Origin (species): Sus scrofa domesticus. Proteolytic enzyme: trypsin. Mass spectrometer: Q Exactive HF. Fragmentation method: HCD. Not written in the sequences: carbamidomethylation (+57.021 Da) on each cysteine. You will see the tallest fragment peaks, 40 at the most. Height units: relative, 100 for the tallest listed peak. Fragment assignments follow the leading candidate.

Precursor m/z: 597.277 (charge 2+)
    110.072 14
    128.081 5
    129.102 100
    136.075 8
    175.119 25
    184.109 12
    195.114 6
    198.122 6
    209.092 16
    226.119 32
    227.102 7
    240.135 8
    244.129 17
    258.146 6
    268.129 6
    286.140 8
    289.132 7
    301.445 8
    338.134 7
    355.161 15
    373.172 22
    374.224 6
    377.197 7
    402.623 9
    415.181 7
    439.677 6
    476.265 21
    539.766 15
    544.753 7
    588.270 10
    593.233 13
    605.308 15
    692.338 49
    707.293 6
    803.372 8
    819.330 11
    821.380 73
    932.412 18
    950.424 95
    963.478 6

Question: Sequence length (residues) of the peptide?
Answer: 10 residues.

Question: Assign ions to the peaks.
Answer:
- y1, 175.12
- b2-H2O, 226.12
- b2-NH3, 227.10
- int KE-H2O, 240.14
- b2, 244.13
- int KE, 258.15
- y2-NH3, 289.13
- b3-H2O, 355.16
- b3, 373.17
- y3, 377.20
- y4, 476.27
- y9 2+, 539.77
- precursor-H2O 2+, 588.27
- y5, 605.31
- y6, 692.34
- y7-H2O, 803.37
- y7, 821.38
- y8-H2O, 932.41
- y8, 950.42

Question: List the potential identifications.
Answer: DKEESEVAMR, probability 0.99

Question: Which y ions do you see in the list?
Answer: y1, y3, y4, y5, y6, y7, y8 and y9.

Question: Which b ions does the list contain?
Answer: b2 and b3.

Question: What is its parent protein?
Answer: Protein-glutamine gamma-glutamyltransferase 2 (TGM2, A0A0B8RZZ6), residues 467 to 476.